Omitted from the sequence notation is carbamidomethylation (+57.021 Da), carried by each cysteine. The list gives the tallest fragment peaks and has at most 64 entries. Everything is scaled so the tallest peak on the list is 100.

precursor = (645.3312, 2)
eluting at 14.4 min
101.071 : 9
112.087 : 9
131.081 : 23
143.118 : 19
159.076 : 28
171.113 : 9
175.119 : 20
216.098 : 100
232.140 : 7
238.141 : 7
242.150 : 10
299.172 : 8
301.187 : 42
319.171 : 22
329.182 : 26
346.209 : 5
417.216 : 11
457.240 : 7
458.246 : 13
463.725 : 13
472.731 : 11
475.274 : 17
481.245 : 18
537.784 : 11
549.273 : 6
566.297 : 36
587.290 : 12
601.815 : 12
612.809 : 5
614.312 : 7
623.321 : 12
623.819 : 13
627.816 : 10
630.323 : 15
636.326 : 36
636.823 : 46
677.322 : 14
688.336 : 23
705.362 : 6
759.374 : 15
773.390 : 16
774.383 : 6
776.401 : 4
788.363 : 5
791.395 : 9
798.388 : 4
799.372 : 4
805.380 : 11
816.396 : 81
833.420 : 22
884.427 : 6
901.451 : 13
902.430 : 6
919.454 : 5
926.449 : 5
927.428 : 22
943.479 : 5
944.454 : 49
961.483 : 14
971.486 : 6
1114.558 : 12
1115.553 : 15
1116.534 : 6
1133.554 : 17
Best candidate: SAGLQGATERSGR [99%]
Modifications: none; Molecular formula: C50H88N20O20; Theoretical neutral mass: 1288.6484 Da; Precursor mass error: -0.4 ppm; Share of listed intensity explained: 77%; Bond coverage: 11 of 12; Observed mass: 1288.648 Da; Order not shown by the fragments: T8-E9
What each peak is: b3 = 216.098; y8-NH3 = 816.396; y9-NH3 = 944.454; parent-NH3^2 = 636.823; a4 = 301.187; parent-H2O^2 = 636.326; y11^2 = 566.297; b2 = 159.076; b4 = 329.182; a2 = 131.081; y6-NH3 = 688.336; y8 = 833.420; y3 = 319.171; y1 = 175.119; internal GL-CO = 143.118; y9^2 = 481.245; y4 = 475.274; y7-NH3 = 759.374; b12 = 1115.553; y9 = 961.483; y4-NH3 = 458.246; y5-NH3 = 587.290; y12^2 = 601.815; y11-NH3 = 1114.558; y8^2 = 417.216; y9-NH3^2 = 472.731; y10^2 = 537.784; internal LQ = 242.150; immonium R-NH3 = 112.087; internal GL = 171.113; immonium Q = 101.071; internal GLQ = 299.172; b5 = 457.240; y2 = 232.140; b10 = 971.486; y6 = 705.362; b12-H2O^2 = 549.273; y9-H2O = 943.479; y7 = 776.401

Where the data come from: Sample conditions: run type: standard. The peptide ions were fragmented by HCD. The sample consists of synthetic peptides.